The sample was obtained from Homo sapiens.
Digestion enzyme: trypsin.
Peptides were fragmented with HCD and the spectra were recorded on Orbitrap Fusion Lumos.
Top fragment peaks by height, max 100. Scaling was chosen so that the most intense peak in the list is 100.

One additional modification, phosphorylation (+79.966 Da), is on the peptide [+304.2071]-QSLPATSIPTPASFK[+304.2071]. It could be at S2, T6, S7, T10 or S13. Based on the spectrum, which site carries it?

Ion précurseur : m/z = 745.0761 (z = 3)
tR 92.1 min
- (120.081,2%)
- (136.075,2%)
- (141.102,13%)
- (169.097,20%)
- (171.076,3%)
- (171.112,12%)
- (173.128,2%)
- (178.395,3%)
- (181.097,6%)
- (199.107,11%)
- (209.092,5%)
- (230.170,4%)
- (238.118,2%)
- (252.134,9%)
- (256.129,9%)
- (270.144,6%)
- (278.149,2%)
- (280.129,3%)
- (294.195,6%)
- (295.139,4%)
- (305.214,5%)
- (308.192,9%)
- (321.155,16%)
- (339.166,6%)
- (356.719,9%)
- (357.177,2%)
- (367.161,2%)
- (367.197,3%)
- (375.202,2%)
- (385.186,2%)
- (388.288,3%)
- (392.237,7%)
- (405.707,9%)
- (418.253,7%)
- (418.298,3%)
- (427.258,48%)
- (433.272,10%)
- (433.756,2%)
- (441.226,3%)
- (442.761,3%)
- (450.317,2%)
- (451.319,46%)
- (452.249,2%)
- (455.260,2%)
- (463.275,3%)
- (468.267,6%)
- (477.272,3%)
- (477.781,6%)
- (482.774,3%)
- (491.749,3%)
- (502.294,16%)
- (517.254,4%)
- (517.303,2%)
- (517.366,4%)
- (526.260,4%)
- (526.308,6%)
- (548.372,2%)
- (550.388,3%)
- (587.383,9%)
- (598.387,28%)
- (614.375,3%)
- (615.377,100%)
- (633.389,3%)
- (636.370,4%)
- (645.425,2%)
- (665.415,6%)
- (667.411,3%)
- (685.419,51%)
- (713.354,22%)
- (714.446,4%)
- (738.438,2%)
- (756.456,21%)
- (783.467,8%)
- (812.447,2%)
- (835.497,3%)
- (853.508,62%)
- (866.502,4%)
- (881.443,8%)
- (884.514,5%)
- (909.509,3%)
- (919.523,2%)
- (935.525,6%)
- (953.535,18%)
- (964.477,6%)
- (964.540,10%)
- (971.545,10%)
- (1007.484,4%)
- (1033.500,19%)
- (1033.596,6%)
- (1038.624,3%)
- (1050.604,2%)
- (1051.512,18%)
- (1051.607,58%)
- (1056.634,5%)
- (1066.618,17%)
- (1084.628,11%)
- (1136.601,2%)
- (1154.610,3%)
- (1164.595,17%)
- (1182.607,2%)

Take b3 at 713.354 and b5 at 881.443: this evidence fits S2 and not T6. Take b3 at 713.354 and b5 at 881.443: this evidence fits S2 and not S7. S2, not T10, is consistent with b3 at 713.354, b5 at 881.443 and y7 at 1051.607. The peptide is [+304.2071]-QS[+79.9663]LPATSIPTPASFK[+304.2071], with the modification on S2.

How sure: 99%
Fragment annotation:
| m/z | ion |
|---|---|
| 120.081 | immonium F |
| 141.102 | internal-PA-CO |
| 169.097 | internal-PA |
| 171.112 | internal-PT-CO |
| 181.097 | internal-PT-H2O |
| 199.107 | internal-PT |
| 238.118 | internal-PAS-H2O |
| 252.134 | internal-PAT-H2O |
| 256.129 | internal-PAS |
| 270.144 | internal-PAT |
| 305.214 | tag ion |
| 357.177 | internal-PATS |
| 367.197 | internal-PTPA |
| 418.253 | y5-H2O++ |
| 427.258 | y5++ |
| 433.272 | b1 |
| 451.319 | y1 |
| 477.781 | y6++ |
| 502.294 | b2-H3PO4 |
| 517.303 | y7-H2O++ |
| 526.308 | y7++ |
| 598.387 | y2 |
| 615.377 | b3-H3PO4 |
| 667.411 | y3-H2O |
| 685.419 | y3 |
| 713.354 | b3 |
| 756.456 | y4 |
| 783.467 | b5-H3PO4 |
| 835.497 | y5-H2O |
| 853.508 | y5 |
| 881.443 | b5 |
| 884.514 | b6-H3PO4 |
| 964.477 | b6-H2O |
| 971.545 | b7-H3PO4 |
| 1033.596 | y7-H2O |
| 1051.512 | b7-H2O |
| 1051.607 | y7 |
| 1084.628 | b8-H3PO4 |
| 1154.610 | a8 |
| 1164.595 | b8-H2O |
| 1182.607 | b8 |